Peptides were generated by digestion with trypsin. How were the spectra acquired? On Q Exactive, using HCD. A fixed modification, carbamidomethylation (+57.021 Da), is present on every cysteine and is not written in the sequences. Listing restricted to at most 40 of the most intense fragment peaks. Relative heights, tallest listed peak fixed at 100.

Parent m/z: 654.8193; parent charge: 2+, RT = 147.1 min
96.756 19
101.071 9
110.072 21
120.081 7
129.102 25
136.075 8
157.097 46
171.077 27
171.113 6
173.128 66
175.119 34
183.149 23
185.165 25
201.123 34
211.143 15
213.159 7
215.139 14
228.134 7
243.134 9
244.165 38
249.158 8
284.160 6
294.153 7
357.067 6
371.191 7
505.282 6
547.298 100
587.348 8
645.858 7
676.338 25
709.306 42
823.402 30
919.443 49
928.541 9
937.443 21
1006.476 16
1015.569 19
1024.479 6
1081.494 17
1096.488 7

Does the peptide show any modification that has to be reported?
No reportable modification.

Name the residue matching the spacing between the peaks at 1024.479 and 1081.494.
Spacing 57.015 -> glycine (G), residue mass 57.021.

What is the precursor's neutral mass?
1307.624 Da [(m/z − 1.00728) × 2].

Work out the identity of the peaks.
- y1 +R, 175.119
- y4 +PQF, 547.298
- y5 +E, 676.338
- y6 +F, 823.402
- y7 +N, 937.443
- y8 +S, 1024.479
- y9 +G, 1081.494
- b2 +VG, 157.097
- b3 +A, 228.134
- y7-H2O, 919.443
- y8-H2O, 1006.476
- a2, 129.102
- imm Q, 101.071
- imm F, 120.081

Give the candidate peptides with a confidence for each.
VGAGSNFEPQFR (confidence 0.99)